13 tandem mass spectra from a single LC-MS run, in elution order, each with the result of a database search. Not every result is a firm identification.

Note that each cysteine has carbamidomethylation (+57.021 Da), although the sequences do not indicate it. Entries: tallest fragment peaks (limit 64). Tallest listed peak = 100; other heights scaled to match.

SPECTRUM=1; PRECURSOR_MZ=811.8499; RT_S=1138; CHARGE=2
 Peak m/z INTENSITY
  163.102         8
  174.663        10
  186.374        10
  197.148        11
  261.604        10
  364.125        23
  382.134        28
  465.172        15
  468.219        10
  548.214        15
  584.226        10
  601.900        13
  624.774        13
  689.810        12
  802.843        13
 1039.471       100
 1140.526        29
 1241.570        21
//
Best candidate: EDHTTPEQNHVCR
Conf.: 90%
Next best: none found
Mods: only the fixed ones
Peak labels: 1039.471 y8; 1140.526 y9; 1241.570 y10; 689.810 y11++; 382.134 b3; 584.226 b5; 364.125 b3-H2O; 465.172 b4-H2O; 802.843 prec-H2O++

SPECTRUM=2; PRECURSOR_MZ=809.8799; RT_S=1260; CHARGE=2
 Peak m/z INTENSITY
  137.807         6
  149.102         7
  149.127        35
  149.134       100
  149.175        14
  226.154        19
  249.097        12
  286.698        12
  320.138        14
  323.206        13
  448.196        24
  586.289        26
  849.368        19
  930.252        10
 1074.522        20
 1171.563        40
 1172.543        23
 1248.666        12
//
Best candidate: [Gln->pyro-Glu]-QHAQPPKPSSDSSGGR
Conf.: 90%
Next best: none found
Mods: cyclisation to pyroglutamate on the N-terminus
Peak labels: 849.368 y9; 1074.522 y11; 1171.563 y12; 586.289 y12++; 249.097 b2; 320.138 b3; 448.196 b4; 323.206 internal PPK

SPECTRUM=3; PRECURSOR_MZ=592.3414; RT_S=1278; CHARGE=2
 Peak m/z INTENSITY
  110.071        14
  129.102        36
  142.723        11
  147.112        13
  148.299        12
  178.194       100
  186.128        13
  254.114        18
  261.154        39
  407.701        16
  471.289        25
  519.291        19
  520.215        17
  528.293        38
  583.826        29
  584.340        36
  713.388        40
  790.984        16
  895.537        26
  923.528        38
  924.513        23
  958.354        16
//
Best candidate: RVAEKEPINK
Conf.: 90%
Next best: none found
Mods: none
Peak labels: 147.112 y1; 261.154 y2; 471.289 y4; 584.340 b5; 713.388 b6; 923.528 b8; 519.291 b9++; 129.102 y1-H2O; 583.826 prec-NH3++

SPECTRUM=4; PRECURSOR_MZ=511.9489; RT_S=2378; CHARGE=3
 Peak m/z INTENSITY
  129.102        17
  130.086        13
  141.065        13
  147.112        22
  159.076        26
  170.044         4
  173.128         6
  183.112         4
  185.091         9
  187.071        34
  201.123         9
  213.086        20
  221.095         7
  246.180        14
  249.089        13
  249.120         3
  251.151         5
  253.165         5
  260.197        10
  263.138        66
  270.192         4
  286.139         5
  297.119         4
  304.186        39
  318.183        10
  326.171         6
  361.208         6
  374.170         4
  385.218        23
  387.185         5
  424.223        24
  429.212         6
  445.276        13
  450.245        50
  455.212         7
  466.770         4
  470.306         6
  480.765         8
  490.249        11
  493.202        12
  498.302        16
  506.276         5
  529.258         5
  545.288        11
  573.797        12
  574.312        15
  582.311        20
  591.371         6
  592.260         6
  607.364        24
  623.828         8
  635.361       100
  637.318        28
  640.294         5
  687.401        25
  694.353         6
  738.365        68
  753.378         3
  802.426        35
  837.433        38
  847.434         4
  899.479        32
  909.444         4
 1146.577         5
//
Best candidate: LRDLHPDLEGQLK
Conf.: 99%
Next best: none found
Mods: none
Peak labels: 147.112 y1; 260.197 y2; 445.276 y4; 574.312 y5; 687.401 y6; 802.426 y7; 899.479 y8; 450.245 y8++; 270.192 b2; 385.218 b3; 498.302 b4; 635.361 b5; 318.183 b5++; 847.434 b7; 424.223 b7++; 480.765 b8++; 545.288 b9++; 1146.577 b10; 573.797 b10++; 129.102 y1-H2O; 130.086 y1-NH3; 623.828 y11-H2O++; 253.165 b2-NH3; 470.306 a4; 607.364 a5; 506.276 prec-NH3+++; 185.091 internal PD-CO; 213.086 internal PD; 251.151 internal LH; 326.171 internal PDL; 455.212 internal PDLE; 640.294 internal PDLEGQ
Likely also present: GEVTFEDVK/2 at m/z 512.25, with 187.071 b2; 246.180 y2; 286.139 b3; 361.208 y3; 387.185 b4; 490.249 y4; 637.318 y5; 738.365 y6; 837.433 y7

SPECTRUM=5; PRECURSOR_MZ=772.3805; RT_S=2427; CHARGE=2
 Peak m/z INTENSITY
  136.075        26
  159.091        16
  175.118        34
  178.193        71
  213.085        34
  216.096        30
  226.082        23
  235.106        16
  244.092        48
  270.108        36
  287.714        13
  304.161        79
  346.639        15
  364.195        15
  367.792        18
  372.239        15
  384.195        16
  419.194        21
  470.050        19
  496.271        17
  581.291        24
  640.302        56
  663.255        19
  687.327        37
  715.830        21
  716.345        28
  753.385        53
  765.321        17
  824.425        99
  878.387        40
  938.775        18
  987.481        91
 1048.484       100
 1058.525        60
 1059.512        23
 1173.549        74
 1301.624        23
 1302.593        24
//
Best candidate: LGPDIGISKEDDER
Conf.: 99%
Next best: none found
Mods: none
Peak labels: 175.118 y1; 304.161 y2; 419.194 y3; 663.255 y5; 878.387 y7; 1048.484 y9; 581.291 y10++; 687.327 y12++; 715.830 y13++; 496.271 b5; 270.108 internal GPD
Likely also present: NEQDAYAINSYTR/2 at m/z 772.85, with 244.092 b2; 640.302 y5; 753.385 y6; 824.425 y7; 987.481 y8; 1058.525 y9; 1173.549 y10

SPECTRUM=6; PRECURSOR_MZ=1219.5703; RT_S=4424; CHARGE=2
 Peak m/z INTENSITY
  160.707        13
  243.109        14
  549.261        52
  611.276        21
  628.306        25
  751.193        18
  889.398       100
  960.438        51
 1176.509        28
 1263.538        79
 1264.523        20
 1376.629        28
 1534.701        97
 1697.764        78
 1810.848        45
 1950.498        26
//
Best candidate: NNQSALLYGTLSSEAPQDGESTR
Conf.: 90%
Next best: none found
Mods: none
Peak labels: 549.261 y5; 889.398 y8; 960.438 y9; 1176.509 y11; 1263.538 y12; 1376.629 y13; 1534.701 y15; 1697.764 y16; 1810.848 y17; 628.306 b6; 611.276 b6-NH3; 243.109 internal NQ

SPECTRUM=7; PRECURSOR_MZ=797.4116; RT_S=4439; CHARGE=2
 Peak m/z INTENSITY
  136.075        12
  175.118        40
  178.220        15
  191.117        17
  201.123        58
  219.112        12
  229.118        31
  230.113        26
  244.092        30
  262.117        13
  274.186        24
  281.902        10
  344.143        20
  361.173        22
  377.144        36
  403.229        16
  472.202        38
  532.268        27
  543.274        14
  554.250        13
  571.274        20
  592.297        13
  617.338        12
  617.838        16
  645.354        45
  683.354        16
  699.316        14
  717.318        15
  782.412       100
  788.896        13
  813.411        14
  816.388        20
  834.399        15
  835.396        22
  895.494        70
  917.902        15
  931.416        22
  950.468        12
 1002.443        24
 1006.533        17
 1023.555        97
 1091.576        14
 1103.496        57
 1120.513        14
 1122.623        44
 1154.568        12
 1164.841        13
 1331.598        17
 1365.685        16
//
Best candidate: DLDQVQLHLEEVR
Conf.: 99%
Next best: none found
Mods: none
Peak labels: 175.118 y1; 274.186 y2; 403.229 y3; 532.268 y4; 645.354 y5; 782.412 y6; 895.494 y7; 1023.555 y8; 1122.623 y9; 683.354 y11++; 229.118 b2; 344.143 b3; 472.202 b4; 571.274 b5; 1006.533 y8-NH3; 201.123 a2; 543.274 a5; 788.896 prec-NH3++; 244.092 internal DQ
Likely also present: FNDITADVYSEYR/2 at m/z 796.86, with 262.117 b2; 377.144 b3; 717.318 y5; 816.388 y6; 931.416 y7; 1002.443 y8; 1103.496 y9; 1331.598 y11

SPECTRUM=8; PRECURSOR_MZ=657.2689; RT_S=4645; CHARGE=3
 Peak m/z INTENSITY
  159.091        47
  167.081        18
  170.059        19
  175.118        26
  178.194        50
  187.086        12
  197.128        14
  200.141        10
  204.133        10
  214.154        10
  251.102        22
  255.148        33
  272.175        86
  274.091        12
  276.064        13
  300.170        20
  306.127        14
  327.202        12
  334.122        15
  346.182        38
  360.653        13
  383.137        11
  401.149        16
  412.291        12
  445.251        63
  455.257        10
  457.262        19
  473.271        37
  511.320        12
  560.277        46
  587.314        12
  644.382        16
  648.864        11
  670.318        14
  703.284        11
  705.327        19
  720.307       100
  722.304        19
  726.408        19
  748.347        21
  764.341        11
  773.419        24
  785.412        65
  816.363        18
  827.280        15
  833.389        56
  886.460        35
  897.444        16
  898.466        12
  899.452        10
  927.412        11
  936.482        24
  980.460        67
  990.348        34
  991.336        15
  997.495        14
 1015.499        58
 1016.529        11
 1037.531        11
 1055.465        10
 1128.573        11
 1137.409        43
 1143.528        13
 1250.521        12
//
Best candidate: [Gln->pyro-Glu]-QMGTECHYFICDVGNR
Conf.: 99%
Next best: none found
Mods: cyclisation to pyroglutamate on the N-terminus
Peak labels: 175.118 y1; 346.182 y3; 445.251 y4; 560.277 y5; 720.307 y6; 360.653 y6++; 833.389 y7; 980.460 y8; 1143.528 y9; 401.149 b4; 827.280 b7; 990.348 b8; 1137.409 b9; 703.284 y6-NH3; 816.363 y7-NH3; 383.137 b4-H2O

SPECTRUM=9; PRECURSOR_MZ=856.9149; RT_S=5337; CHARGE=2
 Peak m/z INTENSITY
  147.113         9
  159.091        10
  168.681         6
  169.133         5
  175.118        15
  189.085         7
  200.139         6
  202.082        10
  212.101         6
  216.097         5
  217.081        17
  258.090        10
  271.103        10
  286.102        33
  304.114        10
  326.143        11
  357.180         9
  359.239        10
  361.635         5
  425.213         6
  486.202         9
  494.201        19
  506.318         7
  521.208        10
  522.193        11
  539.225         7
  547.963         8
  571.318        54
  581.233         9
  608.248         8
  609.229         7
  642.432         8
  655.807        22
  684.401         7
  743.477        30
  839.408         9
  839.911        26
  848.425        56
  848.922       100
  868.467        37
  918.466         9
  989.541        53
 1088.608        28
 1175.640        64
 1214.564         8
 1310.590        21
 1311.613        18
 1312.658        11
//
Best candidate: [Gln->pyro-Glu]-QSEGH[Oxidation]SVMDTLAVALR
Conf.: 45%
Next best: [Gln->pyro-Glu]-QSEGHSVM[Oxidation]DTLAVALR, 40%
Peak labels (top candidate): 175.118 y1; 359.239 y3; 642.432 y6; 743.477 y7; 989.541 y9; 1088.608 y10; 1175.640 y11

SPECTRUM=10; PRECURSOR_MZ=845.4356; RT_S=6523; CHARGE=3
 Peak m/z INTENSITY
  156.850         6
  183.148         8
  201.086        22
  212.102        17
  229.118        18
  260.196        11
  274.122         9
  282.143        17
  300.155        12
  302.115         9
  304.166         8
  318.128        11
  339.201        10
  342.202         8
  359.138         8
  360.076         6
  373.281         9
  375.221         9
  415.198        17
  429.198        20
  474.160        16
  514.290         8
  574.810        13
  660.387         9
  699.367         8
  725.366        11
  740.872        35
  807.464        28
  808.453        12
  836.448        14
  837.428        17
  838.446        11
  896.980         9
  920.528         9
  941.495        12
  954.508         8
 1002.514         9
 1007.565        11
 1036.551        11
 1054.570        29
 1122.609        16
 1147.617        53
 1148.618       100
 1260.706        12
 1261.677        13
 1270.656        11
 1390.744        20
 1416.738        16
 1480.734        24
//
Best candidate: LCNKPIQSLPNM[Oxidation]DSIFSEALLK
Conf.: 90%
Next best: none found
Mods: oxidation on M12
Peak labels: 260.196 y2; 373.281 y3; 660.387 y6; 807.464 y7; 920.528 y8; 1007.565 y9; 1122.609 y10; 1480.734 y13; 740.872 y13++; 274.122 b2; 941.495 b8; 1054.570 b9; 1416.738 y13-CH4SO; 836.448 b7-H2O; 837.428 b7-NH3; 1036.551 b9-H2O; 339.201 internal PIQ; 359.138 internal PNM[Oxidation]
Likely also present: EAVELPLTHFELYK/2 at m/z 844.94, with 201.086 b2; 300.155 b3; 429.198 b4; 699.367 y5; 1147.617 y9; 1260.706 y10

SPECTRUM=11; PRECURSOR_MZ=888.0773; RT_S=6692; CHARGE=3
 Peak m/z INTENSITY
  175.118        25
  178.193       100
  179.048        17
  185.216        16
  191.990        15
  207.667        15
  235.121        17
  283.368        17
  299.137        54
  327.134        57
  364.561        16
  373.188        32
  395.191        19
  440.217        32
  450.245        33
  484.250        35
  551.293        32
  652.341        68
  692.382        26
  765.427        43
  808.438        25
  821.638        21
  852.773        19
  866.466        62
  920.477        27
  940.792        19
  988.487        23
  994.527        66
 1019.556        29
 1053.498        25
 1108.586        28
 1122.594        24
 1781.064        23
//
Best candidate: YYLYCSQSGSSPFQQTLTTFQR
Conf.: 90%
Next best: none found
Mods: only the fixed ones
Peak labels: 175.118 y1; 450.245 y3; 551.293 y4; 652.341 y5; 765.427 y6; 866.466 y7; 994.527 y8; 1122.594 y9; 327.134 b2; 440.217 b3; 299.137 a2; 373.188 internal PFQ

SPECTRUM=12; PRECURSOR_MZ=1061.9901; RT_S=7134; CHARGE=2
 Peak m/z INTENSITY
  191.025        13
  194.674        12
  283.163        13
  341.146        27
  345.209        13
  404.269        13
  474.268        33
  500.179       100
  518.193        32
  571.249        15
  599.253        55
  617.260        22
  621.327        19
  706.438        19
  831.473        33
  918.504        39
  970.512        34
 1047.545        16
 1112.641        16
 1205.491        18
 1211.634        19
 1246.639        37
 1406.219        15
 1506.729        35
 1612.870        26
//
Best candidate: [Gln->pyro-Glu]-QSSMTVMEAQESPLFNNVK
Conf.: 90%
Next best: none found
Mods: cyclisation to pyroglutamate on the N-terminus
Peak labels: 474.268 y4; 831.473 y7; 918.504 y8; 1047.545 y9; 1246.639 y11; 1506.729 y13; 518.193 b5; 617.260 b6; 1205.491 b11; 500.179 b5-H2O; 599.253 b6-H2O

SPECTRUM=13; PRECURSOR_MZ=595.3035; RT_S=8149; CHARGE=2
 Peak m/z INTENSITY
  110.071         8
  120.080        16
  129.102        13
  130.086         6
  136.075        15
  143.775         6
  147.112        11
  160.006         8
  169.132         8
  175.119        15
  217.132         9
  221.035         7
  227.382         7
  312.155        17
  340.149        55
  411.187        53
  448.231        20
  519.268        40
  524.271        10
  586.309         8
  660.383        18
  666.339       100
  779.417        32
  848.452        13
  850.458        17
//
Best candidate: [Gln->pyro-Glu]-QEVALFAAAMR
Conf.: 99%
Next best: none found
Mods: cyclisation to pyroglutamate on the N-terminus
Peak labels: 175.119 y1; 448.231 y4; 519.268 y5; 666.339 y6; 779.417 y7; 850.458 y8; 340.149 b3; 411.187 b4; 524.271 b5; 312.155 a3; 120.080 F immonium

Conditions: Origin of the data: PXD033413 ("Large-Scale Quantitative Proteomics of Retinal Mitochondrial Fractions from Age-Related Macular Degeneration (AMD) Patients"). The sample derives from Homo sapiens. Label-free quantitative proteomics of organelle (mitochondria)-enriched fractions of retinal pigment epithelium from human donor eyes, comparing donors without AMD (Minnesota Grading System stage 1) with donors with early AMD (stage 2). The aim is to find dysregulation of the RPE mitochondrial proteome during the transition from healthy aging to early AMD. Sample details: material: retinal pigment epithelium, organelle-enriched fraction; clinical group: early AMD (Minnesota Grading System stage 2). Digestion enzyme: trypsin. Acquisition instrument: Orbitrap Fusion Lumos.